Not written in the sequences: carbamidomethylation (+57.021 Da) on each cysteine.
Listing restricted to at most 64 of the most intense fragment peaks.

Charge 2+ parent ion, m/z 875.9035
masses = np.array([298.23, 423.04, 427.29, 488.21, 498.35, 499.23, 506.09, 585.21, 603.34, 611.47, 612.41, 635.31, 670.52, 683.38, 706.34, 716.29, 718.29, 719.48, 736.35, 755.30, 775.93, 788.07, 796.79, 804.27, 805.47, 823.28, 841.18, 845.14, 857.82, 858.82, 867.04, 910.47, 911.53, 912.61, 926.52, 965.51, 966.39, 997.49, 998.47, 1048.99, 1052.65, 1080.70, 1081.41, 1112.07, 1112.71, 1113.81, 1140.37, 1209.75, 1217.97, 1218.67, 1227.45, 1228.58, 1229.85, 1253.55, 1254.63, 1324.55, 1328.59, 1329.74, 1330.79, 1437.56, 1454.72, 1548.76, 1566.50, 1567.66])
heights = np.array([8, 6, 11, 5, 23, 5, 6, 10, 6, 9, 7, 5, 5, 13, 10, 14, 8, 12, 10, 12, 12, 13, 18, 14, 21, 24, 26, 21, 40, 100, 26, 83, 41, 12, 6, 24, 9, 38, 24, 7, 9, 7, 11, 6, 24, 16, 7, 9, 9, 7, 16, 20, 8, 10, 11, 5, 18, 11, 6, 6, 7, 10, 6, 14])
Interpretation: GTYTTDDSPSDIAEIR[Label:13C(6)15N(4)]
Probability correct: 0.99
Elemental formula: C66[13C]6H113N15[15N]4O31
Precursor error: -0.5 ppm
Intensity explained: 49%
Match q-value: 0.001
Taxon: Homo sapiens
Stretches of unproven order: G1-T2, Y3-T4, P9-D11
Marked peaks:
y2	298.23
b4	423.04
y3	427.29
y4	498.35
b5-H2O	506.09
y5	611.47
b7-H2O	736.35
y14-H2O^2	788.07
y14^2	796.79
b8-H2O	823.28
b8	841.18
precursor-H2O^2	867.04
y8	910.47
y8 13C	911.53
y9	997.49
y9 13C	998.47
y10	1112.71
y10 13C	1113.81
b11	1140.37
y11	1227.45
b12	1253.55
b13	1324.55
y12	1328.59
y12 13C	1329.74
b15-H2O	1548.76
b15	1566.50

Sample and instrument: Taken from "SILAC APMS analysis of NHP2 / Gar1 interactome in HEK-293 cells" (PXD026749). The sample comes from Homo sapiens. The sample: strain: HEK293 Flp-In T-REx; material: GFP-Trap immunoprecipitate from whole-cell extract; treatment: doxycycline induction of GFP-tagged bait; time: 3 h induction; extract: SDS-PAGE gel slices, in-gel trypsin digest; mixed silac conditions: parental control cells (light), GFP-NHP2 (medium), GFP-GAR1 (heavy). Enzymatic digestion was performed using trypsin. The data come from LTQ Orbitrap Elite. Fragment tolerance: 0.5 m/z.